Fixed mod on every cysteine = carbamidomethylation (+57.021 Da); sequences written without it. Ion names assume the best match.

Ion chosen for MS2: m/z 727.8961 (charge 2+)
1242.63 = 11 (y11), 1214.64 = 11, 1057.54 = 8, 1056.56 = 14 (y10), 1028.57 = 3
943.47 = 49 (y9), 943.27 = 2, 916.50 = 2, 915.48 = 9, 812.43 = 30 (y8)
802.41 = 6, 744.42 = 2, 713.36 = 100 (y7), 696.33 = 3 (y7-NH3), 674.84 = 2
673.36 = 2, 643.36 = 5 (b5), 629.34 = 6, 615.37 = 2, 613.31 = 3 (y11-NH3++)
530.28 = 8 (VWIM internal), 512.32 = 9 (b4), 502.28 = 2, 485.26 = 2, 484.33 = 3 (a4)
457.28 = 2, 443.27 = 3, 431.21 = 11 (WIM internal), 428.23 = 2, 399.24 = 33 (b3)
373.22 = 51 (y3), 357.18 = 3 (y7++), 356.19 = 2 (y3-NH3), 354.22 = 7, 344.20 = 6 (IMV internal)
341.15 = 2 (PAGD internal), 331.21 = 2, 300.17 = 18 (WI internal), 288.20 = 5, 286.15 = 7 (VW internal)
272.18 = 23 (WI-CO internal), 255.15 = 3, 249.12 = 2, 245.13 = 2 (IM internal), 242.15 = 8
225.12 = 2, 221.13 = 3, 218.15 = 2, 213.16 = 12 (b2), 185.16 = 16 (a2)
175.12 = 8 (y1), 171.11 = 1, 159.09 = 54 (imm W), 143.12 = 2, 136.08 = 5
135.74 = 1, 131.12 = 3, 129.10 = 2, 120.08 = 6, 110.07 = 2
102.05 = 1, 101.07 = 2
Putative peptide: IVWIMVPAGDPTR
Posterior probability: 99%
PTMs: none; Molecular formula: C67H107N17O17S

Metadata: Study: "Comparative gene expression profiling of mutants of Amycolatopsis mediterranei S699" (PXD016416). organism=Amycolatopsis mediterranei S699. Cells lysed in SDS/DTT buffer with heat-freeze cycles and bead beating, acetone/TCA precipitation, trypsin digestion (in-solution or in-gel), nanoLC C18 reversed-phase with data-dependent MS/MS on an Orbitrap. Enzyme used for proteolysis: trypsin. Instrument for these spectra: Q Exactive.